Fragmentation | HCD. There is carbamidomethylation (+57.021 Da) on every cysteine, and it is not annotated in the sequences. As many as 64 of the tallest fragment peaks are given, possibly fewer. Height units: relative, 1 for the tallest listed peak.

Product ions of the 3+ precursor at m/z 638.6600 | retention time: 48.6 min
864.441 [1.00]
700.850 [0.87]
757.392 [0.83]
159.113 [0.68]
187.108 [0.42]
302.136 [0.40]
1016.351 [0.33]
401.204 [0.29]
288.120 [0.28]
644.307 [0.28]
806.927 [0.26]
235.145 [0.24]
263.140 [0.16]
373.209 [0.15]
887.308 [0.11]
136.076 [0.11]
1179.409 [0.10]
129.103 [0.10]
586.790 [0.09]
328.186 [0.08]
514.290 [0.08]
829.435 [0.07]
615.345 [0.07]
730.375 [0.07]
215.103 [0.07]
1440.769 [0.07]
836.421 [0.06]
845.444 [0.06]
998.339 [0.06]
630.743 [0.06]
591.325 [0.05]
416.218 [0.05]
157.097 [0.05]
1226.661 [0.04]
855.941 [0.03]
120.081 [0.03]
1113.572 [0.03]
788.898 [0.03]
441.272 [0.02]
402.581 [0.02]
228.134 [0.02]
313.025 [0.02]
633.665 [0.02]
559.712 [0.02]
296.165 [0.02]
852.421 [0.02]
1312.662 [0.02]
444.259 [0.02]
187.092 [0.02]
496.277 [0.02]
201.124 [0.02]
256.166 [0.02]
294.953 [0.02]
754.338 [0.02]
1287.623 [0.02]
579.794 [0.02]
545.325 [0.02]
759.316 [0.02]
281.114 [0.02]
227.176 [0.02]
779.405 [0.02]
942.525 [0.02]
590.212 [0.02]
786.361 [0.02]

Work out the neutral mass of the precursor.
1912.958 Da, i.e. (m/z − 1.00728) × 3.

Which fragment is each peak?
288.120 y3
416.218 y4
615.345 y6
730.375 y7
942.525 y9
586.790 y11²⁺
644.307 y12²⁺
700.850 y13²⁺
757.392 y14²⁺
806.927 y15²⁺
864.441 y16²⁺
187.108 b2
302.136 b3
401.204 b4
514.290 b5
496.277 b5-H2O
159.113 a2
373.209 a4
215.103 internal VD
227.176 internal IL
328.186 internal DVI
441.272 internal DVIL

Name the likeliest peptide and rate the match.
SVDVILDDDLVDKAKPGD
Assignment confidence: 99%

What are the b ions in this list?
b2, b3, b4 and b5.